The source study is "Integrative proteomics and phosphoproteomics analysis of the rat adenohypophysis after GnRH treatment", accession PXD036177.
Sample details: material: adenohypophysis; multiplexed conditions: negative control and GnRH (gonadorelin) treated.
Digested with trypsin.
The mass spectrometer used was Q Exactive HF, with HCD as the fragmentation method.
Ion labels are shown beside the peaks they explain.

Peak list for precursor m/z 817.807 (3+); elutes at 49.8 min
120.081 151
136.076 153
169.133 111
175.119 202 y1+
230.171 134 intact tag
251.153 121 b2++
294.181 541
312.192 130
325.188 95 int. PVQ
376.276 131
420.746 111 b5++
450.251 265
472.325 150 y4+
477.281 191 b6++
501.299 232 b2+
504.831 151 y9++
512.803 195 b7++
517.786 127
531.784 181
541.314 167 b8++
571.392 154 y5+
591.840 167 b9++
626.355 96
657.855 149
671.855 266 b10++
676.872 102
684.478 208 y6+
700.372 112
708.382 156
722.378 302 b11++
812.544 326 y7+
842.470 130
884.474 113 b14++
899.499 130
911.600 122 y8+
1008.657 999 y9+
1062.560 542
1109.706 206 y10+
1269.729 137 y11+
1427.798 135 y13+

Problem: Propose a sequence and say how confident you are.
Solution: {"[TMT6plex]-RDPELLAGTC[Carbamidomethyl]TPVQLVALIR": "99%"}